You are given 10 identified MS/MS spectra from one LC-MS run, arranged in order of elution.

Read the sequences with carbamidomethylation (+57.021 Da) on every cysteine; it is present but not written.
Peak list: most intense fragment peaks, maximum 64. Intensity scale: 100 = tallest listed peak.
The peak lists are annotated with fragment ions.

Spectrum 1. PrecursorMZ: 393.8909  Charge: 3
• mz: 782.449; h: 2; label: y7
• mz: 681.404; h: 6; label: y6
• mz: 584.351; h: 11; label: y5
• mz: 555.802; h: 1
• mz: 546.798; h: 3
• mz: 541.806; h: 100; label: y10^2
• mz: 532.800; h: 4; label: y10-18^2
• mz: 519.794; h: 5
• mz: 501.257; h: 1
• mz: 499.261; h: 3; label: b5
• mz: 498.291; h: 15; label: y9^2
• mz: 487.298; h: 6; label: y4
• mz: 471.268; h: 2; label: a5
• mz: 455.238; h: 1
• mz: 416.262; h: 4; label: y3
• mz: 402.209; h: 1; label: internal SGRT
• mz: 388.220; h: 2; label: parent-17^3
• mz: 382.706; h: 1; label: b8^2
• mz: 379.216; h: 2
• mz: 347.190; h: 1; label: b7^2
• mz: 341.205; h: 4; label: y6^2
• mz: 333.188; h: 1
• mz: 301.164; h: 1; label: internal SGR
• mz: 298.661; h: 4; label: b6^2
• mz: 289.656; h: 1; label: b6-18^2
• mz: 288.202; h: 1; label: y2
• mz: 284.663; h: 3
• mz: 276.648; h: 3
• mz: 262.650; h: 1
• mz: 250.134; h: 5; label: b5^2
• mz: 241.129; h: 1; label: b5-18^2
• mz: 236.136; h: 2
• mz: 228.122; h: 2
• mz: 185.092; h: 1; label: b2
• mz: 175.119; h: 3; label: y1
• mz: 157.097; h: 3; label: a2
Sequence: PSGRTPPAQLR (confidence 99%)
Stretches of unproven order: G3-R4

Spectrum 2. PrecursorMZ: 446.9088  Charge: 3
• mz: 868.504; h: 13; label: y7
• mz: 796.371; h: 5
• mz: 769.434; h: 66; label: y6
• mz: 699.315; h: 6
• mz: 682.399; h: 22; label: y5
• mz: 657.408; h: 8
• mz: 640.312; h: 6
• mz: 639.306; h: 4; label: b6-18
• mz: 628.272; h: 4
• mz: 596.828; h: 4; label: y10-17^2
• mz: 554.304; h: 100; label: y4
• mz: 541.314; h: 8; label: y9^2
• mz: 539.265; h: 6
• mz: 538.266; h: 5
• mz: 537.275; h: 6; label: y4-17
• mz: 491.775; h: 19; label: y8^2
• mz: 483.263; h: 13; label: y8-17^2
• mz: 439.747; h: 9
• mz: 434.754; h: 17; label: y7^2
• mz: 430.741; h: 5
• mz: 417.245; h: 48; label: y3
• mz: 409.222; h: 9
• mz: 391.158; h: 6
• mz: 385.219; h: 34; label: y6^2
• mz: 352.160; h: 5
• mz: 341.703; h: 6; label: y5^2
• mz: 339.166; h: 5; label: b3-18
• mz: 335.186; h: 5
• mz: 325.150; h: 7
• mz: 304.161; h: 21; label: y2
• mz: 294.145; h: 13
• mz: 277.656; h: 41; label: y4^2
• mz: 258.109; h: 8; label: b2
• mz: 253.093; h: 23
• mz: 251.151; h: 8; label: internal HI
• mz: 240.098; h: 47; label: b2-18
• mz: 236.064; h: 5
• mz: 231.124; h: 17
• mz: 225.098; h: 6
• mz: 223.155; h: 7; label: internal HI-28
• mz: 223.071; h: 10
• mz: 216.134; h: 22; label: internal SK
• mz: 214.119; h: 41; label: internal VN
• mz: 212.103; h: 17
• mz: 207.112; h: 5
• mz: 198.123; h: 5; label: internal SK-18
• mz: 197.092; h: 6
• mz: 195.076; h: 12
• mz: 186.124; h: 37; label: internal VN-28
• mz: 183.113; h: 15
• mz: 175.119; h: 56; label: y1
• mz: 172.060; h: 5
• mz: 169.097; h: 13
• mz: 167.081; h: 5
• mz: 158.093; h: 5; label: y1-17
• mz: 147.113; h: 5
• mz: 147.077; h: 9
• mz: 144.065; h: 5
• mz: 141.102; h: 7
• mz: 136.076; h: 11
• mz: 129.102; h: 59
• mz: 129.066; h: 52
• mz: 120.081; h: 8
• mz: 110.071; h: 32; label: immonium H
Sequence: EQVNVSKHIER (confidence 99%)
Stretches of unproven order: E1-Q2

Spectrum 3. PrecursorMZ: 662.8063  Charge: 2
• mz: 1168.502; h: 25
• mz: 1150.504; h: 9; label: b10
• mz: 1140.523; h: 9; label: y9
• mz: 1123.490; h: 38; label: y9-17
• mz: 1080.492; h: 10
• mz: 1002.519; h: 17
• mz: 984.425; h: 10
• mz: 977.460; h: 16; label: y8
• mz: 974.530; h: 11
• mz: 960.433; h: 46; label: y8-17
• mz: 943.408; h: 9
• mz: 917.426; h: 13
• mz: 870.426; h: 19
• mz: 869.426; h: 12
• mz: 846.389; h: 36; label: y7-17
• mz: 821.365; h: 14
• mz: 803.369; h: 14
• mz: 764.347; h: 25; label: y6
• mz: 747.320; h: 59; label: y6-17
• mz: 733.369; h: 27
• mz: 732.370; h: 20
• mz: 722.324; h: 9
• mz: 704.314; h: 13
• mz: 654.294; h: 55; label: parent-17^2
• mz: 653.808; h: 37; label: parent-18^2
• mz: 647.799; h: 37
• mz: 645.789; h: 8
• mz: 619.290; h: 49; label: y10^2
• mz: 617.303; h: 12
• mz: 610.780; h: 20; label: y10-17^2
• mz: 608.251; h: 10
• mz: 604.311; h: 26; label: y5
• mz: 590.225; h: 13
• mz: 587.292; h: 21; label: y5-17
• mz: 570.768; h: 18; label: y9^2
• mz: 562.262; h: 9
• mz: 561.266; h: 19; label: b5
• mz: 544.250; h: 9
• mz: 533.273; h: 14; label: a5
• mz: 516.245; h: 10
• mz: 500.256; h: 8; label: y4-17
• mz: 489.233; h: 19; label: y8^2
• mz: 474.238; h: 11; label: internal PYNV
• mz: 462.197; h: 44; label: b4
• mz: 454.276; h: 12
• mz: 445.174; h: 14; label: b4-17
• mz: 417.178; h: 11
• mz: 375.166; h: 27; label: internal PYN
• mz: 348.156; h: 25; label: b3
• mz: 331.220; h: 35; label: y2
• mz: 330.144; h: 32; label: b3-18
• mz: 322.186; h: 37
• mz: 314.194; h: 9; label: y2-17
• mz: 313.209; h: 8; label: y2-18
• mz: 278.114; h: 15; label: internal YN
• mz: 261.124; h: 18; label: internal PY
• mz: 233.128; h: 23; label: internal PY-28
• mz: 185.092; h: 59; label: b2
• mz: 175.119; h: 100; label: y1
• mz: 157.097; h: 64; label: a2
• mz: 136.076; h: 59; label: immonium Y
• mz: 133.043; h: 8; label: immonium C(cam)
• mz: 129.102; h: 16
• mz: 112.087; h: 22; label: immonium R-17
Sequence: SPYNVCSGERR (confidence 99%)
Stretches of unproven order: S7-E9

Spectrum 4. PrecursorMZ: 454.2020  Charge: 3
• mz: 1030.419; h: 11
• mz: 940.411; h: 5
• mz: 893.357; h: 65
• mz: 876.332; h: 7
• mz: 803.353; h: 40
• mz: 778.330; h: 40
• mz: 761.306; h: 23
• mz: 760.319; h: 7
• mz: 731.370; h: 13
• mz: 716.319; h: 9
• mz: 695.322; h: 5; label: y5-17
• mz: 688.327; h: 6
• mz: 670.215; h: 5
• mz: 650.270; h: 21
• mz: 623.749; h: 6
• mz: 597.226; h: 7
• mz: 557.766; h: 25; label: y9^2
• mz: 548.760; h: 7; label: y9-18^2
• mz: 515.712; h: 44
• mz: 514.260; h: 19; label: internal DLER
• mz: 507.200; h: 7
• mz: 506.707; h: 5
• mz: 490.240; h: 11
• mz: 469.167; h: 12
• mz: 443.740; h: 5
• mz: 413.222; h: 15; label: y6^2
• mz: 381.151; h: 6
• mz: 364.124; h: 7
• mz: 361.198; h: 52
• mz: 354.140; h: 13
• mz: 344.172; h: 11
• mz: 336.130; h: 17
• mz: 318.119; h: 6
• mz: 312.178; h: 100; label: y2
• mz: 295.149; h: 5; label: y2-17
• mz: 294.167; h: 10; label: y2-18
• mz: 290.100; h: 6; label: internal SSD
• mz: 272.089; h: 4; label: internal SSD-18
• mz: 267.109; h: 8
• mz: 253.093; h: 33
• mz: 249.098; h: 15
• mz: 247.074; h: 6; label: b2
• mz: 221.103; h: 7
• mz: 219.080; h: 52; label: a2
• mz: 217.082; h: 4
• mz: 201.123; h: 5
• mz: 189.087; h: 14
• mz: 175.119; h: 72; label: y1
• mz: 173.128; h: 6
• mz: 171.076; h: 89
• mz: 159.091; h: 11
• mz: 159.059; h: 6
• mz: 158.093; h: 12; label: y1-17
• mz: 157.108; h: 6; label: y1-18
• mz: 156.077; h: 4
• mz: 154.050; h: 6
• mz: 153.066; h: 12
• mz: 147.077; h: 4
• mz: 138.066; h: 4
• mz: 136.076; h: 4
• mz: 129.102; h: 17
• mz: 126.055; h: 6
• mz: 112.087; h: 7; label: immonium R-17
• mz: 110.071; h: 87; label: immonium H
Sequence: DMSSDLERDHR (confidence 90%)
Stretches of unproven order: D1-M2, S3-D5, L6-D9

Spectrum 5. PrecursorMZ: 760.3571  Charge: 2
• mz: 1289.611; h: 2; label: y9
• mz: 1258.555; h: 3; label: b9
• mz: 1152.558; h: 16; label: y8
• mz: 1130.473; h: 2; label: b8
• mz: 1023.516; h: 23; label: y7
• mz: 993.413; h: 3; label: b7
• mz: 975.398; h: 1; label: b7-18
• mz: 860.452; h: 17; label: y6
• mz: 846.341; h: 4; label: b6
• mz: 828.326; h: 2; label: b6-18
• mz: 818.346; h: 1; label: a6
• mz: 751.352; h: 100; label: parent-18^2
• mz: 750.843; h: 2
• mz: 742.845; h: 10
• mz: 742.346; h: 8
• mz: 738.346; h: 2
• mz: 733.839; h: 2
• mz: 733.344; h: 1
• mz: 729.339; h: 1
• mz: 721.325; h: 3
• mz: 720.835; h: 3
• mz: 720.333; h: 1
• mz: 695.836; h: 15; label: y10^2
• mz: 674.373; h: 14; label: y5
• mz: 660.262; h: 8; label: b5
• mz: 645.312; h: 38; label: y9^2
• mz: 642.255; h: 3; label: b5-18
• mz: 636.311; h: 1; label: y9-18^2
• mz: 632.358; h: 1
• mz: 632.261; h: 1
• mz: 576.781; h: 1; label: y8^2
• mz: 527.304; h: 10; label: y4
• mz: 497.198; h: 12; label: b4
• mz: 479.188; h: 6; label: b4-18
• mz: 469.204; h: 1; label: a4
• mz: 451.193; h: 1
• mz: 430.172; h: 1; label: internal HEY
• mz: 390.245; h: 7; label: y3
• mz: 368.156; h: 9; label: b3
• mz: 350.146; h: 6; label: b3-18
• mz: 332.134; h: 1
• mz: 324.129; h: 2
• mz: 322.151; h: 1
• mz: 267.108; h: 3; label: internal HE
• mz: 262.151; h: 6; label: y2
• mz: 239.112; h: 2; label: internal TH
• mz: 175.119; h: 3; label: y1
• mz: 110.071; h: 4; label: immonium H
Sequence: ETHEYWFHKSR (confidence 99%)
Stretches of unproven order: none

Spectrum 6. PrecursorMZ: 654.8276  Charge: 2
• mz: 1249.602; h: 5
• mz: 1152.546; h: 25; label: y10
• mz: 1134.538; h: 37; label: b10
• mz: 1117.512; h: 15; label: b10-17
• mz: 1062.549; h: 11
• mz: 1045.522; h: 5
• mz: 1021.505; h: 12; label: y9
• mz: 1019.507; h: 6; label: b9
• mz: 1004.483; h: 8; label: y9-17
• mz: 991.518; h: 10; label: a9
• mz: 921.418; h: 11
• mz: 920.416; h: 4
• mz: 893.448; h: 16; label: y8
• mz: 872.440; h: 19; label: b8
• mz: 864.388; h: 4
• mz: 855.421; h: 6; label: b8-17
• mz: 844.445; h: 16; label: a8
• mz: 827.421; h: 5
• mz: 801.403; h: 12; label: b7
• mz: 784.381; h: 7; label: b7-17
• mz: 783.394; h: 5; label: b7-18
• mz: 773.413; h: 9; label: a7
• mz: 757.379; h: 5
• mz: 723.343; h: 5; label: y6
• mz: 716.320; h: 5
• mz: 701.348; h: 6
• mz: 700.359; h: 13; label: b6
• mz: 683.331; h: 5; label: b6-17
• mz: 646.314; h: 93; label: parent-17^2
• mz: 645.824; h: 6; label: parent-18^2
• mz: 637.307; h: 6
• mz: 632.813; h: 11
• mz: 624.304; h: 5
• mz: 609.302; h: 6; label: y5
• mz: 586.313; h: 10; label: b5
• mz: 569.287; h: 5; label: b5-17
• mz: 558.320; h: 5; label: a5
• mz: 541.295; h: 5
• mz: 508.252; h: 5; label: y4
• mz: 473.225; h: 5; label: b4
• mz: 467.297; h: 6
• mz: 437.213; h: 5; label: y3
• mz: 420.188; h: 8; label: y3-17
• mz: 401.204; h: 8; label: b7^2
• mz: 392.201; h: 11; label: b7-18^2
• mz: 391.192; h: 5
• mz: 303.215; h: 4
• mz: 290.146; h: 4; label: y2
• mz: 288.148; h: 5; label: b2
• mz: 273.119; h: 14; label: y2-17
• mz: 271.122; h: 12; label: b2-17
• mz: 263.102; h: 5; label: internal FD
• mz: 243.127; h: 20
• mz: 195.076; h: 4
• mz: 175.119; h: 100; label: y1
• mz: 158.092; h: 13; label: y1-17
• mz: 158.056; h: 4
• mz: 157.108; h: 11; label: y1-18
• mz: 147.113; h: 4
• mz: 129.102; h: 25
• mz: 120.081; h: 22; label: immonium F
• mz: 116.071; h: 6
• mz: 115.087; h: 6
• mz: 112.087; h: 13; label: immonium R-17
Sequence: RMQGLNTAFDR (confidence 99%)
Stretches of unproven order: none

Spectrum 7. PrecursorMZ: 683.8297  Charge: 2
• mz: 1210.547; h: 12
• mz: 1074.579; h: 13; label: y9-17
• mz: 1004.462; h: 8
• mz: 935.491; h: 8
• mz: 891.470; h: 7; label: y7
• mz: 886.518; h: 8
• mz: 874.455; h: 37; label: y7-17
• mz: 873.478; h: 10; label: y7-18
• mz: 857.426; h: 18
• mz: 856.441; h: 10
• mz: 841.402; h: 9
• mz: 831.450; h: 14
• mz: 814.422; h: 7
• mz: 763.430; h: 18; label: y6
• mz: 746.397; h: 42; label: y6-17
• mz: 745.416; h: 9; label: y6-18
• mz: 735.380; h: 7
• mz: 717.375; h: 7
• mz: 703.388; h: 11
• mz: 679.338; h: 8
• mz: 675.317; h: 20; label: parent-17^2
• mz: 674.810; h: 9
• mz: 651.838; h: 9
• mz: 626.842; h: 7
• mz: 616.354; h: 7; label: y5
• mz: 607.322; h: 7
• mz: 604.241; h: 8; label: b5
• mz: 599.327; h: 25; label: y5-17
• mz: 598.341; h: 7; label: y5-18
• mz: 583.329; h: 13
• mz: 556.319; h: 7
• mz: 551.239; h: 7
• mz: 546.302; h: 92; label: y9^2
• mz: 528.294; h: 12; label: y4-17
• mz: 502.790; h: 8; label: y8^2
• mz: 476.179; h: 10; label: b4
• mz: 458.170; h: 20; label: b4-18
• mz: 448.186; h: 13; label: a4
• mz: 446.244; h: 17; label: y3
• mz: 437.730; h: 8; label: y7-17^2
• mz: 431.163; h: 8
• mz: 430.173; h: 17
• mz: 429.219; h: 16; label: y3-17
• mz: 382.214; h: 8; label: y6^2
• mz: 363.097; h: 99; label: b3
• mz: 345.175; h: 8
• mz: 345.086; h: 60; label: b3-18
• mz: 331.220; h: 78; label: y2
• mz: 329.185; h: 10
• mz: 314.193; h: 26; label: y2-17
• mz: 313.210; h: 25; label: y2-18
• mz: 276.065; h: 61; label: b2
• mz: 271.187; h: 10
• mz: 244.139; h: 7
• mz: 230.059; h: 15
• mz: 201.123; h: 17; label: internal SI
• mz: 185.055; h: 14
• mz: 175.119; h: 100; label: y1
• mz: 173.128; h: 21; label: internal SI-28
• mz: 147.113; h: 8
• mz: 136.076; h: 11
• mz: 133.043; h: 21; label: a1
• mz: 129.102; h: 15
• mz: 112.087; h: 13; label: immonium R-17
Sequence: CDSIQFAVDRR (confidence 99%)
Stretches of unproven order: C1-D2, A7-V8

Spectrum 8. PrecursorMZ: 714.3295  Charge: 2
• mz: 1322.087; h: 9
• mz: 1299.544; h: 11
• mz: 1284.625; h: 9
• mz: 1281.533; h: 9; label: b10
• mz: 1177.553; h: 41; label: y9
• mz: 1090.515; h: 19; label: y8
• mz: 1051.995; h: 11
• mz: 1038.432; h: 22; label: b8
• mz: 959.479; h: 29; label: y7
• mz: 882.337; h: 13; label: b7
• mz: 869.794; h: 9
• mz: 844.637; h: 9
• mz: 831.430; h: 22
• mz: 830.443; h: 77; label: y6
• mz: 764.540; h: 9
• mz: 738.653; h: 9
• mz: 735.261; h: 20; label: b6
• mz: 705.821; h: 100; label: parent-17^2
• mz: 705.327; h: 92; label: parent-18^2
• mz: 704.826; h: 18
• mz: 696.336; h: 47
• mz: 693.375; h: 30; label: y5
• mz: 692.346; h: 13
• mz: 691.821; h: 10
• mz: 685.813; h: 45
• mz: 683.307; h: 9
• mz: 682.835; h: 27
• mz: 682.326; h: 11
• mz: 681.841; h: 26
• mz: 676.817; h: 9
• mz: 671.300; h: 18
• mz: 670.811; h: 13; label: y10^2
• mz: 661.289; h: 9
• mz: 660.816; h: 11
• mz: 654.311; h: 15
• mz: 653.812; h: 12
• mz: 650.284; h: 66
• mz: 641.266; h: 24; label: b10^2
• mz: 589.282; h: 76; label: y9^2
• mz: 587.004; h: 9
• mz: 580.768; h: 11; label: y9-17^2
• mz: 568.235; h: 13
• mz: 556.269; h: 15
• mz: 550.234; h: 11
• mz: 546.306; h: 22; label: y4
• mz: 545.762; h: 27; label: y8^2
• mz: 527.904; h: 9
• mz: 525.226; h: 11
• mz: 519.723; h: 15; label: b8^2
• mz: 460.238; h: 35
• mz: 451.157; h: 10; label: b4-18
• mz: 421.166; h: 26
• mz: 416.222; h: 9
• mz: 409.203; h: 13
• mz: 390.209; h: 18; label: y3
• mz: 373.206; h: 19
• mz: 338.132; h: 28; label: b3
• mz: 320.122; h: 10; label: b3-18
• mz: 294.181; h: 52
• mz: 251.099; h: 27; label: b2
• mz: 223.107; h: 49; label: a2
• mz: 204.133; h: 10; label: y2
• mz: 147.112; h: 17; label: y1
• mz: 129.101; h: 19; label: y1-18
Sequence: SYSMEHFRWGK (confidence 99%)
Stretches of unproven order: none

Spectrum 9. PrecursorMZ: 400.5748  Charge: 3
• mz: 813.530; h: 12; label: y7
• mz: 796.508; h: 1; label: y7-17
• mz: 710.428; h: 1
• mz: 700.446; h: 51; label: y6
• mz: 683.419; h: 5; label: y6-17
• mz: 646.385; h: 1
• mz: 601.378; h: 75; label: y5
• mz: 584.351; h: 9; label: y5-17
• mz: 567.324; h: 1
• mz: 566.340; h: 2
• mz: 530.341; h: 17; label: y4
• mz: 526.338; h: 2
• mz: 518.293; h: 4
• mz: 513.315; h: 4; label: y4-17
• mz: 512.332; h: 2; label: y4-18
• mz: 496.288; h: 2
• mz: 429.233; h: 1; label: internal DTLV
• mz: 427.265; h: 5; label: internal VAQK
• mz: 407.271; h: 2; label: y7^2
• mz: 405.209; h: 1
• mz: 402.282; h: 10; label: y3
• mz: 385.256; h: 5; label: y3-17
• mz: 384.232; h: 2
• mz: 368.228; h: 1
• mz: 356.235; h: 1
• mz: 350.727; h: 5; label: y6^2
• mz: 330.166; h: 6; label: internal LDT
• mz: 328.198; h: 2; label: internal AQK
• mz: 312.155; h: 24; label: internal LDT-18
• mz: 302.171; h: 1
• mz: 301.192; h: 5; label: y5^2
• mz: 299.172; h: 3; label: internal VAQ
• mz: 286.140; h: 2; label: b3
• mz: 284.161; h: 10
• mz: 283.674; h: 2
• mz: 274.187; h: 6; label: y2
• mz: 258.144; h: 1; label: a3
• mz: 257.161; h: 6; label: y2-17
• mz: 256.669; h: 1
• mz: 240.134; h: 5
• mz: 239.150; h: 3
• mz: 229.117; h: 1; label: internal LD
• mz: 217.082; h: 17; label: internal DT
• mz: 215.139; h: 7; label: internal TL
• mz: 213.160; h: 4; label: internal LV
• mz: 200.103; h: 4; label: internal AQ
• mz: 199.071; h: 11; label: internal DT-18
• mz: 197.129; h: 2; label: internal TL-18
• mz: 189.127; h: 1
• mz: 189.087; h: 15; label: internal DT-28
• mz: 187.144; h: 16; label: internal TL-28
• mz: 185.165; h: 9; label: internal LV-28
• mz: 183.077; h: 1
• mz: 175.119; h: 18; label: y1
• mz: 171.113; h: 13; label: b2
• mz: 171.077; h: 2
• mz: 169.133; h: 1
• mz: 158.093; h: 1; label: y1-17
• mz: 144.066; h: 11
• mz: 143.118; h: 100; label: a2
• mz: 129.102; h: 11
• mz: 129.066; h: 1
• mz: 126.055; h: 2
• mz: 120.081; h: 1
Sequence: GLDTLVAQKVR (confidence 99%)
Stretches of unproven order: G1-L2

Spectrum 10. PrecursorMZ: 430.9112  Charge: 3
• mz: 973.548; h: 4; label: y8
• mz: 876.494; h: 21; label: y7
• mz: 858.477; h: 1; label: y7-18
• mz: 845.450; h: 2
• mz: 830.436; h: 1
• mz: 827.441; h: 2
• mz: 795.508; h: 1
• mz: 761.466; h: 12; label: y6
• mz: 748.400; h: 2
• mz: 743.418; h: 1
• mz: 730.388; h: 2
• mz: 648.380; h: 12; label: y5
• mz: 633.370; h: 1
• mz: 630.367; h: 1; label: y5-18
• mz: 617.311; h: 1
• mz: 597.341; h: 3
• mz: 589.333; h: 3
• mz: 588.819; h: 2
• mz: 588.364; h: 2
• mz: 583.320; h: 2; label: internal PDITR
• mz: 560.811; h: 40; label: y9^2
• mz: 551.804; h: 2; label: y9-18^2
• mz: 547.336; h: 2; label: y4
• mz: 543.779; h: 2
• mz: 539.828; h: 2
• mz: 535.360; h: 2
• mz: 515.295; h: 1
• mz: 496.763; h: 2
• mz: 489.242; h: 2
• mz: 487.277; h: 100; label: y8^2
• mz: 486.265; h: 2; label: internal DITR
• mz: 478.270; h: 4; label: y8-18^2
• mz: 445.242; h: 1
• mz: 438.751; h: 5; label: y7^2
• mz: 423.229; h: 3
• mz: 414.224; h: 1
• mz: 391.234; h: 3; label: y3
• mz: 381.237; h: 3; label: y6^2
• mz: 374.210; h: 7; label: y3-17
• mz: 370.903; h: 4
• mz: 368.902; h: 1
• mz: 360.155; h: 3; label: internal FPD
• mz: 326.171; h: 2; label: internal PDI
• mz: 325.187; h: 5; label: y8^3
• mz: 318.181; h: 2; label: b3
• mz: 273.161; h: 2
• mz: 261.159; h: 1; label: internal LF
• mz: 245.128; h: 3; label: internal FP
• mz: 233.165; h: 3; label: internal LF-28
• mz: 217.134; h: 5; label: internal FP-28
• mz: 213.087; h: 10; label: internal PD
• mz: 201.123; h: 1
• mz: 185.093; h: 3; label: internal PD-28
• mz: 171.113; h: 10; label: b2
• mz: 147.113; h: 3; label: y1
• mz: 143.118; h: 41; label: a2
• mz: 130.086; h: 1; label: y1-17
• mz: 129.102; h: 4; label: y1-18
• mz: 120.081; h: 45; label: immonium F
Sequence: GLFPDITRPFK (confidence 99%)
Stretches of unproven order: G1-L2, P9-F10

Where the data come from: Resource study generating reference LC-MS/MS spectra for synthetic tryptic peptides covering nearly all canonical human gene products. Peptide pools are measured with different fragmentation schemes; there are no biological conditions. Fragmented by HCD. Material: synthetic peptides.